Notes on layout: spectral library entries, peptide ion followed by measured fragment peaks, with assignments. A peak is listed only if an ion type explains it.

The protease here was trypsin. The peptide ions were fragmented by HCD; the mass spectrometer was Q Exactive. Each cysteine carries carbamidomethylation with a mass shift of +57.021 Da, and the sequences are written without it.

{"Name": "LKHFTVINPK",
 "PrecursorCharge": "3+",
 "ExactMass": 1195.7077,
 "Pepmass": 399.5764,
 "msms": [[84.081, 32, "imm(K-NH3)"], [86.097, 100, "imm(L/I)"], [87.056, 5, "imm(N)"], [110.071, 35, "imm(H)"], [120.081, 33, "imm(F)"], [129.102, 38, "y1-H2O"], [130.086, 7, "y1-NH3"], [147.112, 10, "y1"], [226.155, 5, "y2-H2O"], [244.165, 22, "y2"], [255.146, 5, "b4-NH3++"], [358.206, 6, "y3"], [471.292, 5, "y4"], [478.270, 5, "y8++"], [570.362, 4, "y5"]]}
Estimated probability: 0.99

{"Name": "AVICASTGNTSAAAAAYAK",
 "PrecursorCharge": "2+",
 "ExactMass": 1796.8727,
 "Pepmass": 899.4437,
 "msms": [[129.102, 12, "y1-H2O"], [143.118, 54, "a2"], [147.112, 14, "y1"], [171.113, 66, "b2"], [218.149, 36, "y2"], [232.075, 49, "int CA"], [274.121, 44, "int IC"], [284.197, 46, "b3"], [319.106, 25, "int CAS"], [345.158, 29, "int ICA"], [381.213, 58, "y3"], [444.227, 27, "b4"], [452.250, 52, "y4"], [515.264, 15, "b5"], [523.284, 40, "y5"], [594.320, 39, "y6"], [665.358, 35, "y7"], [823.426, 29, "y9"], [924.476, 15, "y10"], [1038.518, 15, "y11"], [1095.541, 75, "y12"], [1196.593, 58, "y13"], [1283.624, 100, "y14"], [1354.651, 65, "y15"], [1514.670, 13, "y16"], [1515.684, 13, "y16 M+1"]]}
Estimated probability: 0.99

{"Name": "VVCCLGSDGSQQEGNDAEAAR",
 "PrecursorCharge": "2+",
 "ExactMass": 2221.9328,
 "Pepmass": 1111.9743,
 "msms": [[171.149, 18, "a2"], [175.119, 39, "y1"], [199.144, 17, "b2"], [246.155, 36, "y2"], [317.193, 63, "y3"], [321.068, 40, "int CC"], [359.174, 44, "b3"], [434.153, 36, "int CCL"], [446.235, 32, "y4"], [517.272, 63, "y5"], [519.204, 20, "b4"], [533.216, 29, "int VCCL"], [803.363, 77, "y8"], [932.403, 53, "y9"], [1060.461, 41, "y10"], [1171.493, 9, "y11-NH3"], [1188.524, 26, "y11"], [1275.544, 29, "y12"], [1332.585, 80, "y13"], [1447.595, 34, "y14"], [1534.634, 34, "y15"], [1573.646, 8, "b15-H2O"], [1591.657, 100, "b15"], [1864.780, 15, "y18"]]}
Estimated probability: 0.99

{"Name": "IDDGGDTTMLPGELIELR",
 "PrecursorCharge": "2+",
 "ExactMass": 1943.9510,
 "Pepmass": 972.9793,
 "msms": [[175.118, 13, "y1"], [201.123, 4, "a2"], [217.081, 2, "int DT"], [229.117, 4, "b2"], [230.076, 3, "int DGG"], [288.202, 11, "y2"], [344.145, 3, "b3"], [345.104, 8, "int DDGG"], [417.244, 5, "y3"], [530.329, 3, "y4"], [573.211, 5, "b6"], [643.413, 7, "y5"], [656.252, 3, "b7-H2O"], [888.336, 6, "b9-H2O"], [906.345, 4, "b9"], [926.528, 100, "y8"], [1039.611, 23, "y9"], [1170.652, 17, "y10"], [1271.700, 13, "y11"], [1372.742, 9, "y12"], [1487.783, 3, "y13"], [1488.776, 3, "y13 M+1"], [1544.802, 3, "y14"]]}
Estimated probability: 0.99

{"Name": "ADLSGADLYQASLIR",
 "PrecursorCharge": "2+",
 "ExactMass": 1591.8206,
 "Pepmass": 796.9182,
 "msms": [[136.076, 84, "imm(Y)"], [159.076, 21, "a2"], [173.128, 17, "int LS-CO"], [175.119, 98, "y1"], [187.072, 36, "b2"], [201.123, 37, "int LS"], [216.098, 21, "int SGA"], [288.202, 26, "y2"], [300.155, 29, "b3"], [331.124, 29, "int SGAD"], [426.201, 19, "b5-H2O"], [444.210, 27, "b5"], [488.319, 29, "y4"], [559.356, 40, "y5"], [687.416, 59, "y6"], [850.479, 100, "y7"], [963.567, 36, "y8"], [964.567, 38, "y8 M+1"], [1078.588, 71, "y9"], [1079.594, 75, "y9 M+1"], [1149.627, 23, "y10"], [1206.646, 71, "y11"], [1293.677, 51, "y12"]]}
Estimated probability: 0.99